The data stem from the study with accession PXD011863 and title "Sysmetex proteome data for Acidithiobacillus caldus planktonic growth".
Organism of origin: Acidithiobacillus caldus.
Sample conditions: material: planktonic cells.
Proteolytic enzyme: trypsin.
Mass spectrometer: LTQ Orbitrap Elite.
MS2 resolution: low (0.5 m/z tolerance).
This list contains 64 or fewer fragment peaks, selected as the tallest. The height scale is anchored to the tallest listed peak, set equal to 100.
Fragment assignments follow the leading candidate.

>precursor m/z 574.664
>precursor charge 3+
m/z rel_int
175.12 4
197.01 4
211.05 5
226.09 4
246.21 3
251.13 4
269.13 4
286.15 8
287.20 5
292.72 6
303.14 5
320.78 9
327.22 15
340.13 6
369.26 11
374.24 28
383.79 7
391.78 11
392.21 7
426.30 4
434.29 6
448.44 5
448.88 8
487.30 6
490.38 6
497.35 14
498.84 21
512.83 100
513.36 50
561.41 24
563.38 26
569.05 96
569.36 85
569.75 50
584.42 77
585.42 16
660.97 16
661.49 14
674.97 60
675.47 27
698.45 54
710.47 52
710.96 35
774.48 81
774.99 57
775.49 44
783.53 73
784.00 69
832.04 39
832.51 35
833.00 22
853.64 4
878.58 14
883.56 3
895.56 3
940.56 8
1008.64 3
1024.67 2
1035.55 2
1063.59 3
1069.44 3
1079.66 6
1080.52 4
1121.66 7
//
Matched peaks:
b8^2+	512.83
precursor-H2O^3+	569.05
b13^2+	774.48
y5	584.42
y13^2+	783.53
b11^2+	674.97
y6	698.45
b12^2+	710.47
b9^2+	569.75
y3	374.24
y5 isotope	585.42
b5^2+	327.22
b4	497.35
b7-NH3	878.58
b6^2+	391.78
b3	369.26
y2-NH3	286.15
y8	940.56
b9-NH3	1121.66
y4	487.30
y5^2+	292.72
y2	303.14
b7^2+	448.44
y1	175.12
y9	1069.44
b7	895.56
b8	1024.67
Ranked matches:
1. RVIQREIENPLAQR [99%]
Mods: none; Elemental formula: C73H128N26O22; Calculated mass: 1720.9696 Da; Share of listed intensity explained: 55%; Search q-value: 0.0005; Species: Acidithiobacillus caldus; Precursor neutral mass: 1720.970 Da; Order taken from the database: V2-I3